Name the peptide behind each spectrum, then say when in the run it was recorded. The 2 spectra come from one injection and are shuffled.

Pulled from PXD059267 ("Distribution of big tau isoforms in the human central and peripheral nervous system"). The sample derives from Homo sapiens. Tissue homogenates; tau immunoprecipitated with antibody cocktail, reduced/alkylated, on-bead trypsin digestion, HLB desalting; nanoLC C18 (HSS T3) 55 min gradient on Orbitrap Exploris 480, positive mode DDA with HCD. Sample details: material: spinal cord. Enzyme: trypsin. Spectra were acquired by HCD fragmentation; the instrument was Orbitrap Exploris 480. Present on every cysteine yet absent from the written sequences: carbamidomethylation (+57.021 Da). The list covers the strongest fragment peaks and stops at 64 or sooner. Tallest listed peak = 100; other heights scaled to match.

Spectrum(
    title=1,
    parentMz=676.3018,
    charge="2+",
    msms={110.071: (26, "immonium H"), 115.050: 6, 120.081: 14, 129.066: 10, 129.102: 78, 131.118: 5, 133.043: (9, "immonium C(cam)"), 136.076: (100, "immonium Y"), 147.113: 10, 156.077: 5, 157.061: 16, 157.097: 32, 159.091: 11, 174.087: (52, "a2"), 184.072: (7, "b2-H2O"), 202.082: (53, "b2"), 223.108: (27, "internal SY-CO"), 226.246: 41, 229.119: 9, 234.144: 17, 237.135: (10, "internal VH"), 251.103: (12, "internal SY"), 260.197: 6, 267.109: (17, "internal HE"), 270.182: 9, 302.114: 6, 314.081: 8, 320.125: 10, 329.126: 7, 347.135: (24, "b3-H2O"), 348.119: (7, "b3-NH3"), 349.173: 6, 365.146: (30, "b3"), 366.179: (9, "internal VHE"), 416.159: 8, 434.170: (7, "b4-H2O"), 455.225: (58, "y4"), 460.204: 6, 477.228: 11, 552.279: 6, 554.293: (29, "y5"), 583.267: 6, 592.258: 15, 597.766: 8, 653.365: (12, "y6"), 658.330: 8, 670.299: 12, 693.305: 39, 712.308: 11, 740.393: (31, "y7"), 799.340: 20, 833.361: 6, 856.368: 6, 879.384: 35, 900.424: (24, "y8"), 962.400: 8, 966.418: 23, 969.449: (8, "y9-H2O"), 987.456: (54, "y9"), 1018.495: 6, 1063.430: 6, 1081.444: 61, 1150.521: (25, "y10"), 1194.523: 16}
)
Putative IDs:
- NSYSCSVVHEGL (confident)
Retention time: 29.1 min

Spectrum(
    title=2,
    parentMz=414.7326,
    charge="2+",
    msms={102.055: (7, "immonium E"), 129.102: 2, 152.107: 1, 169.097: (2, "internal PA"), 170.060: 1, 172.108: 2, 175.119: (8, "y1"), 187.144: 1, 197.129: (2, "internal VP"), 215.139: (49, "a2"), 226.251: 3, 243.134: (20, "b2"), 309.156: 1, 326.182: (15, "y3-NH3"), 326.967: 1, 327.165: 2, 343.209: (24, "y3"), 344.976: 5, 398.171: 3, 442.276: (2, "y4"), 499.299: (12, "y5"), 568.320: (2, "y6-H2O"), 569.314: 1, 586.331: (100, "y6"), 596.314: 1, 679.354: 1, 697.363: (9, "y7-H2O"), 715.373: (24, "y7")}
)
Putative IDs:
- LESGVPAR (confident)
Retention time: 14.0 min